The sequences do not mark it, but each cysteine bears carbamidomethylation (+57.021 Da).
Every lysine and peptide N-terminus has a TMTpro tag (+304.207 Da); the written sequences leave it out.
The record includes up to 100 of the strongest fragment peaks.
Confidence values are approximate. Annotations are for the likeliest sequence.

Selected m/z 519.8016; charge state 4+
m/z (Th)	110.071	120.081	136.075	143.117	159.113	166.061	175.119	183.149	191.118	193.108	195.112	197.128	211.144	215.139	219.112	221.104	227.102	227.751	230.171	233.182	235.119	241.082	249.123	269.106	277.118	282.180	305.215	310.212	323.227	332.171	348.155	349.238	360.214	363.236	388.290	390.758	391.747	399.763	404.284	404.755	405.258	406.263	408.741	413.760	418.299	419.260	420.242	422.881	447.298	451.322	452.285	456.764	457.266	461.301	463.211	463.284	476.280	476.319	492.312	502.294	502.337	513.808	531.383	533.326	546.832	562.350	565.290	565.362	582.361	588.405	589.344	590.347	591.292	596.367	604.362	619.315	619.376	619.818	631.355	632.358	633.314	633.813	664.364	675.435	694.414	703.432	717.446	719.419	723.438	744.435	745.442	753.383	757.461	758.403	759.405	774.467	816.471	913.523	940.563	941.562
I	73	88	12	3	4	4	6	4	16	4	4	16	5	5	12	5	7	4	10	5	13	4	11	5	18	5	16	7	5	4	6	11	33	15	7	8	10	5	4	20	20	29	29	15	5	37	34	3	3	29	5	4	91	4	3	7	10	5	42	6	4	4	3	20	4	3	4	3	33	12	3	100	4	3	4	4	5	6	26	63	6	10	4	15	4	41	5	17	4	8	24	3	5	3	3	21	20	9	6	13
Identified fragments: y1 +K 451.322, y2 +M 582.361, y3 +H 719.419, y3 2+ 360.214, y4 +P 816.471, y4 2+ 408.741, y5 +P 913.523, y5 2+ 457.266, y6 2+ +I 513.808, b1 +D 420.242, b2 +L 533.326, b3 +G 590.347, b4 +L 703.432, b5 +A 774.467, a3 562.350, a4 675.435, int. IP-CO 183.149, int. AF-CO 191.118, int. PP 195.112, int. IP 211.144, int. AF 219.112, int. PH 235.119, int. FE-CO 249.123, int. HM 269.106, int. FE 277.118, int. PPH 332.171, int. AFE 348.155, int. PPHM 463.211, immonium H 110.071, immonium F 120.081, cleaved tag 305.215
Plausible peptides:
  DLGLAFEIPPHMK, high
Elemental formula: C84[13C]14H156N18[15N]4O24S
Matched intensity: 55%
Protein's organism: Homo sapiens
Measured neutral mass: 2075.177 Da
Order taken from the database: F6-E7

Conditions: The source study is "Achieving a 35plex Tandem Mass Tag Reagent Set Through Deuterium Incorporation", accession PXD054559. Sampled organism(s): Homo sapiens. The proteins were cleaved with trypsin. Fragmentation by HCD.